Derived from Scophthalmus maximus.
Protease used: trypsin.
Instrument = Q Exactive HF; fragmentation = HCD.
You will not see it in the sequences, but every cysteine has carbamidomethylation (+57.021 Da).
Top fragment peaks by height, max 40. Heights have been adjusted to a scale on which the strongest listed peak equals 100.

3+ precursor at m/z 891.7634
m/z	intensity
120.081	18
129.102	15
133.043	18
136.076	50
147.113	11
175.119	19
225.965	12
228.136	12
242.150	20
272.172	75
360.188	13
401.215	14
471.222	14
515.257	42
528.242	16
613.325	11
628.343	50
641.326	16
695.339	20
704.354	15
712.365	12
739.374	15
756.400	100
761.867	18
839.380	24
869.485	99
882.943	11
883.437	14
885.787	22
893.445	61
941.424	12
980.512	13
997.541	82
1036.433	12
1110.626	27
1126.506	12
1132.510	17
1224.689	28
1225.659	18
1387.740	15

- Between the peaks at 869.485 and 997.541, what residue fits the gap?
  The residue mass of glutamine (Q) is 128.059, which matches the gap of 128.056.

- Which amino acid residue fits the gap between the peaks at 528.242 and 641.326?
  Gap of 113.084 observed, consistent with residue mass 113.084 for leucine or isoleucine (L/I).

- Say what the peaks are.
  175.119 -> y1 +R; 272.172 -> y2 +P; 401.215 -> y3 +E; 515.257 -> y4 +N; 628.343 -> y5 +L; 756.400 -> y6 +Q; 869.485 -> y7 +I; 997.541 -> y8 +Q; 1110.626 -> y9 +L; 1387.740 -> y11 +YN; 471.222 -> b4; 528.242 -> b5 +G; 641.326 -> b6 +L; 712.365 -> b7 +A; 941.424 -> b9 +ND; 1126.506 -> b11 +GQ; 739.374 -> y6-NH3; 980.512 -> y8-NH3; 695.339 -> b7-NH3; 228.136 -> internal-NL; 242.150 -> internal-LQ; 133.043 -> Imm-C(cam); 136.076 -> Imm-Y

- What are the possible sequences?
  IDNQGLANDGQCYNLQIQLNEPR - 0.99

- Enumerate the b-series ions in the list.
  b4, b5, b6, b7, b9 and b11.

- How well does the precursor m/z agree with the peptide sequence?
  A theoretical m/z of 891.7610 puts the error at +2.7 ppm.

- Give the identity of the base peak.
  Identity of m/z 756.400: y6 - the last 6 residues (QLNEPR), charge 1+.

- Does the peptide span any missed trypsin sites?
  None.